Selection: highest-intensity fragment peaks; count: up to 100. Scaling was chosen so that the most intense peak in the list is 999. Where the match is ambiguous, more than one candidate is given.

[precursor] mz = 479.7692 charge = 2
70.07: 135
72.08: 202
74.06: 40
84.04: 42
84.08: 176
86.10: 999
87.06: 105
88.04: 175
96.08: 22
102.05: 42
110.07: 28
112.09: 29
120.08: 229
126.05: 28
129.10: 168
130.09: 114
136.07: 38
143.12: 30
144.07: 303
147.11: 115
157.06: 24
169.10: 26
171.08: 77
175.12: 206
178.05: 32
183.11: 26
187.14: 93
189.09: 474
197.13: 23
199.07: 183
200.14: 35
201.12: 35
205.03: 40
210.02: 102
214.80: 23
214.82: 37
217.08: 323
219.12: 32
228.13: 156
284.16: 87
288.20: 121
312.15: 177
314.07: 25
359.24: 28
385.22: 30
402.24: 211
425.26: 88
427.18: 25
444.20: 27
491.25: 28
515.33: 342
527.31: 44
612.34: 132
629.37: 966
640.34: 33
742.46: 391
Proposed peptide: DTLNLNLR
Conf.: 99%
Next best: none in contention
Precursor error: -0.5 ppm
Share of listed intensity explained: 66%
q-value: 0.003
Measured neutral mass: 957.524 Da
Peptide ends: one end was not made by the enzyme
Residues the ladder does not order: D1-T2
Peak annotations: 74.06 = T immonium, 86.10 = L/I immonium, 87.06 = N immonium, 88.04 = a1, 112.09 = R-NH3 immonium, 175.12 = y1, 189.09 = a2, 199.07 = b2-H2O, 200.14 = int. LN-CO, 217.08 = b2, 228.13 = int. LN, 288.20 = y2, 312.15 = b3-H2O, 385.22 = y3-NH3, 402.24 = y3, 427.18 = b4-NH3, 515.33 = y4, 612.34 = y5-NH3, 629.37 = y5, 742.46 = y6

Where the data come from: The origin of the sample is Homo sapiens. Experimental condition: material: depleted plasma; treatment: adalimumab; clinical group: axial spondyloarthritis, responder. Proteolysis: trypsin. Mass spectrometer: Q Exactive HF.